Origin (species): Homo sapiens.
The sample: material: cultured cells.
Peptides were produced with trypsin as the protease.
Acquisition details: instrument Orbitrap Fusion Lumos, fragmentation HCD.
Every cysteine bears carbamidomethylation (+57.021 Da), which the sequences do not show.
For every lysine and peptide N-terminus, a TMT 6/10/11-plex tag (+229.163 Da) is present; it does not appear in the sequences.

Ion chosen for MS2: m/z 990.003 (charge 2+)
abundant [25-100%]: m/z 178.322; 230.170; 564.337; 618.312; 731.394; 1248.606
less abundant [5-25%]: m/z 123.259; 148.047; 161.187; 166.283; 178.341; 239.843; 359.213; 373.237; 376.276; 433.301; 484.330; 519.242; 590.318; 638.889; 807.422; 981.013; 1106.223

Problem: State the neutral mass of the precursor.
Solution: With 1.00728 as the proton mass, (m/z − 1.00728) × 2 = 1977.991 Da.

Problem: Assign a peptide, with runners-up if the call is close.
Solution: {"ECVLPGGETAGDMGK": "99%"}

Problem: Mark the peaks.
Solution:
376.276 → y1
433.301 → y2
564.337 → y3
807.422 → y6
1248.606 → y11
359.213 → b1
519.242 → b2
618.312 → b3
731.394 → b4
590.318 → a3
230.170 → cleaved tag